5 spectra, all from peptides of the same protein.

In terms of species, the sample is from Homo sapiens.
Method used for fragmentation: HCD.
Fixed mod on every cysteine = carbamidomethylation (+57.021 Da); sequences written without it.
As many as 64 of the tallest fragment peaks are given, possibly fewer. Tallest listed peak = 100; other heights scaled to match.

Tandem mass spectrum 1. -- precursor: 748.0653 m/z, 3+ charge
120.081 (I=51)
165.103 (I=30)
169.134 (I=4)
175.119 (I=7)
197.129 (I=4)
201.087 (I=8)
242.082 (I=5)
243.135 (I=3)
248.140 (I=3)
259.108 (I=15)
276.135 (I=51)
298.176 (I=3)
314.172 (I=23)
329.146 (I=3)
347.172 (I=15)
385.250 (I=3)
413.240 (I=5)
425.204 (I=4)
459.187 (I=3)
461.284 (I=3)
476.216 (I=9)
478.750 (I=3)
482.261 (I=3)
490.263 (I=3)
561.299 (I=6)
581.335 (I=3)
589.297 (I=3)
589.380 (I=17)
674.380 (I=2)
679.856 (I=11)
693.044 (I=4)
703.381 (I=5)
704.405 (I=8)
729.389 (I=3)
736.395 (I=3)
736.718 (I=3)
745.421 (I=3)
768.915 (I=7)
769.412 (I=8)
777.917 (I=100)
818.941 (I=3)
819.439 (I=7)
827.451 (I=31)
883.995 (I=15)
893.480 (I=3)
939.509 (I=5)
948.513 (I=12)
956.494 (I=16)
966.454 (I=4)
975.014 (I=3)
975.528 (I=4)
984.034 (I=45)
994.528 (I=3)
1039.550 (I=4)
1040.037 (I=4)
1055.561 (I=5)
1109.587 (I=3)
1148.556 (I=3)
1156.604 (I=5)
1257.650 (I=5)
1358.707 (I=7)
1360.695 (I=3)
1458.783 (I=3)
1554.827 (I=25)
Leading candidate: FQAEIVPVTTTVHDDKGTKR
Probability: 0.99
Ions assigned: 120.081 [F immonium] | 169.134 [int VP-CO] | 175.119 [y1] | 197.129 [int VP] | 201.087 [int AE] | 243.135 [int EI] | 248.140 [a2] | 259.108 [b2-NH3] | 276.135 [b2] | 298.176 [int PVT] | 314.172 [int AEI] | 329.146 [int QAE] | 347.172 [b3] | 413.240 [int AEIV] | 459.187 [b4-NH3] | 461.284 [y4] | 476.216 [b4] | 478.750 [y8++] | 589.297 [b5] | 589.380 [y5] | 679.856 [y12++] | 703.381 [b13-H2O++] | 704.405 [y6] | 729.389 [y13++] | 768.915 [y14-H2O++] | 769.412 [y14-H2O++ M+1] | 777.917 [y14++] | 818.941 [y15-NH3++] | 819.439 [y7] | 827.451 [y15++] | 883.995 [y16++] | 939.509 [y17-H2O++] | 948.513 [y17++] | 956.494 [y8] | 975.528 [y18-NH3++] | 984.034 [y18++] | 1039.550 [y19-NH3++] | 1055.561 [y9] | 1156.604 [y10] | 1257.650 [y11] | 1358.707 [y12] | 1554.827 [y14]

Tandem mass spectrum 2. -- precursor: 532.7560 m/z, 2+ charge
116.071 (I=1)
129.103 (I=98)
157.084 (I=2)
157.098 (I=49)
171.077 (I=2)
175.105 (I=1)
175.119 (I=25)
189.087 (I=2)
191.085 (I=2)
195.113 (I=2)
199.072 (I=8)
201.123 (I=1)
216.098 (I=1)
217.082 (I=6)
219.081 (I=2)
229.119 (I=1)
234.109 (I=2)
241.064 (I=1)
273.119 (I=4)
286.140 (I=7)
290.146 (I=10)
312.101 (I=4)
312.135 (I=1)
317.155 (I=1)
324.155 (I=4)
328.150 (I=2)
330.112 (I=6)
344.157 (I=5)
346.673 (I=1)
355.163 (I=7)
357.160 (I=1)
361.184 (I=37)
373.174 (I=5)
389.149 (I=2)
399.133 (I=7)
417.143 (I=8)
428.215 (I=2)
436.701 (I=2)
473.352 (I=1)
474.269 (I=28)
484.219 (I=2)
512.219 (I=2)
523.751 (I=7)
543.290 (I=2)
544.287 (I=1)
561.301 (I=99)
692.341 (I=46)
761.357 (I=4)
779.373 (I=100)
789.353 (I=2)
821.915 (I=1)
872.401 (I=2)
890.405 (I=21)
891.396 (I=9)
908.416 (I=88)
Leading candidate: GVESMSLADR
Probability: 0.99
Ions assigned: 129.103 [a2] | 157.098 [b2] | 175.119 [y1] | 189.087 [int ES-CO] | 191.085 [int SM-CO] | 199.072 [int ES-H2O] | 201.123 [int SL] | 217.082 [int ES] | 219.081 [int SM] | 229.119 [int VE] | 273.119 [y2-NH3] | 286.140 [b3] | 290.146 [y2] | 344.157 [y3-NH3] | 346.673 [y6++] | 355.163 [b4-H2O] | 361.184 [y3] | 373.174 [b4] | 474.269 [y4] | 523.751 [precursor-H2O++] | 543.290 [y5-H2O] | 561.301 [y5] | 692.341 [y6] | 761.357 [y7-H2O] | 779.373 [y7] | 891.396 [y8-NH3] | 908.416 [y8]

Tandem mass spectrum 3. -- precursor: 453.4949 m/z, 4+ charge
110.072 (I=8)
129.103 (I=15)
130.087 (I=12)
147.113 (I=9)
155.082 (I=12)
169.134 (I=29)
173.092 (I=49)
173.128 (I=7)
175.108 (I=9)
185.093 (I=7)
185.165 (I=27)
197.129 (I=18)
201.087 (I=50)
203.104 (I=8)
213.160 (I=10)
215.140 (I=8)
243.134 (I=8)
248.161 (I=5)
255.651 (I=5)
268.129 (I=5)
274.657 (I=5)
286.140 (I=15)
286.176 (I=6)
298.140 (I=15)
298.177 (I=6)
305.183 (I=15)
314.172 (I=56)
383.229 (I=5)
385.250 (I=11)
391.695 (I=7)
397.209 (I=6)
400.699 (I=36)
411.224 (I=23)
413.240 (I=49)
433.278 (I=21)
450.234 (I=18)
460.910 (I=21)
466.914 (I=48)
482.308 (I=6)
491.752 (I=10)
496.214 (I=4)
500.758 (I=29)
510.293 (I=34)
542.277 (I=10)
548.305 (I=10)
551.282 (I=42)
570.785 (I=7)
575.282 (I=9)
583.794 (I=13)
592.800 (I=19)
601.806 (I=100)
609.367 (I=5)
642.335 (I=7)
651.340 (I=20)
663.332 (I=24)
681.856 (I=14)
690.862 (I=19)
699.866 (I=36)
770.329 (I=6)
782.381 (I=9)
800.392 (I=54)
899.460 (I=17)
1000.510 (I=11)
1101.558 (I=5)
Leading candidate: AEIVPVTTTVHDDKGTK
Probability: 0.99
Ions assigned: 110.072 [H immonium] | 129.103 [y1-H2O] | 130.087 [y1-NH3] | 147.113 [y1] | 169.134 [int VP-CO] | 173.092 [a2] | 175.108 [int TT-CO] | 185.093 [int TT-H2O] | 185.165 [int IV-CO] | 197.129 [int VP] | 201.087 [b2] | 203.104 [int TT] | 213.160 [int IV] | 215.140 [int EI-CO] | 243.134 [int EI] | 248.161 [y2] | 274.657 [y5++] | 286.176 [a3] | 298.177 [int PVT] | 305.183 [y3] | 314.172 [b3] | 391.695 [y7-H2O++] | 400.699 [y7++] | 413.240 [b4] | 433.278 [y4] | 450.234 [y8++] | 466.914 [y13+++] | 491.752 [y9-H2O++] | 496.214 [int HDDK] | 500.758 [y9++] | 510.293 [b5] | 542.277 [y10-H2O++] | 548.305 [y5] | 551.282 [y10++] | 592.800 [y11-H2O++] | 601.806 [y11++] | 609.367 [b6] | 642.335 [y12-H2O++] | 651.340 [y12++] | 663.332 [y6] | 690.862 [y13-H2O++] | 699.866 [y13++] | 782.381 [y7-H2O] | 800.392 [y7] | 899.460 [y8] | 1000.510 [y9] | 1101.558 [y10]

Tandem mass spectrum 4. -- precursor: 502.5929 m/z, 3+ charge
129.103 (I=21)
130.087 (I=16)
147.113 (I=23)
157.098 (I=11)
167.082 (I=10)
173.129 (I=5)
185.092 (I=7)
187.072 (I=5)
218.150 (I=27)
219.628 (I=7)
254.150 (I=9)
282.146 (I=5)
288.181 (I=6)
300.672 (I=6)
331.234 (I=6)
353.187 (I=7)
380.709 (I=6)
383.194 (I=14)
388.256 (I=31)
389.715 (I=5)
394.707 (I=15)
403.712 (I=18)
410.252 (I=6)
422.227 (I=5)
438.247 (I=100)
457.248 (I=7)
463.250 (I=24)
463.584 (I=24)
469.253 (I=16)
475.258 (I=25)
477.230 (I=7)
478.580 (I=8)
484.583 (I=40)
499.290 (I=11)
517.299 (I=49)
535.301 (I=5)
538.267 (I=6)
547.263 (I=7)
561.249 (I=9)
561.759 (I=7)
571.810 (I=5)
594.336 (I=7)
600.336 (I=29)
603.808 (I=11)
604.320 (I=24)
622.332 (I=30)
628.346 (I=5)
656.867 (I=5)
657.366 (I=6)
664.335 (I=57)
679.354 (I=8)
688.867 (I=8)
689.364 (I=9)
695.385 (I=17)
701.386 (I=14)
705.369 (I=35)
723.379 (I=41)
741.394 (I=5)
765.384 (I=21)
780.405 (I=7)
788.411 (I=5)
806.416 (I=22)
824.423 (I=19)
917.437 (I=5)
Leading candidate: EGIRPSTTM[Oxidation]EGLAK
Probability: 0.99
Ions assigned: 129.103 [y1-H2O] | 130.087 [y1-NH3] | 147.113 [y1] | 157.098 [int PS-CO] | 167.082 [int PS-H2O] | 185.092 [int PS] | 187.072 [b2] | 218.150 [y2] | 219.628 [b4-H2O++] | 282.146 [b3-H2O] | 331.234 [y3] | 383.194 [y7++] | 388.256 [y4] | 438.247 [b4-H2O] | 477.230 [y9++] | 499.290 [y5-H2O] | 517.299 [y5] | 535.301 [b5-H2O] | 571.810 [y11-CH4SO++] | 600.336 [y6-CH4SO] | 603.808 [y11++] | 622.332 [b6-H2O] | 656.867 [y13-CH4SO++] | 657.366 [y13-CH4SO++ M+1] | 664.335 [y6] | 688.867 [y13++] | 689.364 [y13++ M+1] | 701.386 [y7-CH4SO] | 723.379 [b7-H2O] | 741.394 [b7] | 765.384 [y7] | 824.423 [b8-H2O]

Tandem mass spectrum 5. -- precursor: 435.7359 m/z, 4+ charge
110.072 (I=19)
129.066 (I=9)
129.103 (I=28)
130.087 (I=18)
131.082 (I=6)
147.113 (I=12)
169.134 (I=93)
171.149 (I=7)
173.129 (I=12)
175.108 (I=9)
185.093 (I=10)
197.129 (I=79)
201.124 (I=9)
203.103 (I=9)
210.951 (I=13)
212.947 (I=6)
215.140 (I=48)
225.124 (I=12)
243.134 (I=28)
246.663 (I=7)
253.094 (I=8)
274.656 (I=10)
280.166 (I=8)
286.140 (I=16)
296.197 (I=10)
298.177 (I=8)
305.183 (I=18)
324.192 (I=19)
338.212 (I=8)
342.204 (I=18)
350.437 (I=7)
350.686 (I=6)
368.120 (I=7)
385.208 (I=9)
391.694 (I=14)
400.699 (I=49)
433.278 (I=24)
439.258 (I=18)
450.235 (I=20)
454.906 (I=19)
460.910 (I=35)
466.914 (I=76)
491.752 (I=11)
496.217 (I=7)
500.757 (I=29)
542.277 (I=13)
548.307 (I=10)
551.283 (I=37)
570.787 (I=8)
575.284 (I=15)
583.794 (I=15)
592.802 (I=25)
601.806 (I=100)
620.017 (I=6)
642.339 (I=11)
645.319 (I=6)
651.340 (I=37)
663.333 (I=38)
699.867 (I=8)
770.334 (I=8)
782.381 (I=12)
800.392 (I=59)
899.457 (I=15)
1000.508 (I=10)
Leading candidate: EIVPVTTTVHDDKGTK
Probability: 0.99
Ions assigned: 110.072 [H immonium] | 129.103 [y1-H2O] | 130.087 [y1-NH3] | 147.113 [y1] | 169.134 [int VP-CO] | 173.129 [int VT-CO] | 175.108 [int TT-CO] | 185.093 [int TT-H2O] | 197.129 [int VP] | 201.124 [int VT] | 203.103 [int TT] | 215.140 [a2] | 225.124 [b2-H2O] | 243.134 [b2] | 253.094 [int HD] | 274.656 [y5++] | 280.166 [int PVT-H2O] | 296.197 [int VPV] | 298.177 [int PVT] | 305.183 [y3] | 324.192 [b3-H2O] | 342.204 [b3] | 350.437 [y13++++] | 350.686 [y13++++ M+1] | 368.120 [int HDD] | 391.694 [y7-H2O++] | 400.699 [y7++] | 433.278 [y4] | 439.258 [b4] | 450.235 [y8++] | 466.914 [y13+++] | 491.752 [y9-H2O++] | 496.217 [int HDDK] | 500.757 [y9++] | 542.277 [y10-H2O++] | 548.307 [y5] | 551.283 [y10++] | 592.802 [y11-H2O++] | 601.806 [y11++] | 642.339 [y12-H2O++] | 645.319 [y6-H2O] | 651.340 [y12++] | 663.333 [y6] | 699.867 [y13++] | 782.381 [y7-H2O] | 800.392 [y7] | 899.457 [y8] | 1000.508 [y9]

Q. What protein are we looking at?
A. 3-ketoacyl-CoA thiolase, peroxisomal (ACAA1, P09110).

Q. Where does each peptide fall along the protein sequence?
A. GVESMSLADR (149-158), FQAEIVPVTTTVHDDKGTKR (219-238), AEIVPVTTTVHDDKGTK (221-237), EIVPVTTTVHDDKGTK (222-237), EGIRPSTTMEGLAK (246-259).

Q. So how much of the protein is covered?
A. Of the 424 residues in the protein, the peptides cover 44, or 10%.